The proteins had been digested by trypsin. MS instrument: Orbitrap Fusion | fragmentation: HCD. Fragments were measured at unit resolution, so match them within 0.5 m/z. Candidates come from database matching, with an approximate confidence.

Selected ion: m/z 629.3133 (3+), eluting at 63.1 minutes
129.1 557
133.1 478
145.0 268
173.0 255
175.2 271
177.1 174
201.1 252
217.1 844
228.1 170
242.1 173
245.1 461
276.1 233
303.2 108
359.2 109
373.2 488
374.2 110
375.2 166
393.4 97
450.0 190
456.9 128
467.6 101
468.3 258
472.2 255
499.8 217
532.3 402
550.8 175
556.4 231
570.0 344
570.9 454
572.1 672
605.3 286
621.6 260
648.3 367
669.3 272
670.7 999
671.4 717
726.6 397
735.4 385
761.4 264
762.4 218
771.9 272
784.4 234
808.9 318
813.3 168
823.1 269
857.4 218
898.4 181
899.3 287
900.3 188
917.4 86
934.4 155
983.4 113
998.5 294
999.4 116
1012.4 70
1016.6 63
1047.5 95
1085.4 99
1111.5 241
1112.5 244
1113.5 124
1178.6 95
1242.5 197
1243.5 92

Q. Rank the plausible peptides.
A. ATPFQVMIVDDHPLM[+15.9949]R
Certainty: 0.98
Alternatives: none

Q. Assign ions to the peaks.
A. a2 at 145.0, b2 at 173.0, y1 at 175.2, a3 at 242.1, y8 2+ at 499.8, y4 at 532.3, y9 2+ at 556.4, y14 3+ at 572.1, y5 at 669.3, b13 2+ at 726.6, y12 2+ at 735.4, y6 at 784.4, y13 2+ at 808.9, y14 2+ at 857.4, y7 at 899.3, y7 13C at 900.3, y8 at 998.5, y8 13C at 999.4, y9 at 1111.5, y10 at 1242.5, y10 13C at 1243.5

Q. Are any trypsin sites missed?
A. There are none.

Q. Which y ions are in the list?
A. y1, y4, y5, y6, y7, y8, y9, y10, y12, y13 and y14.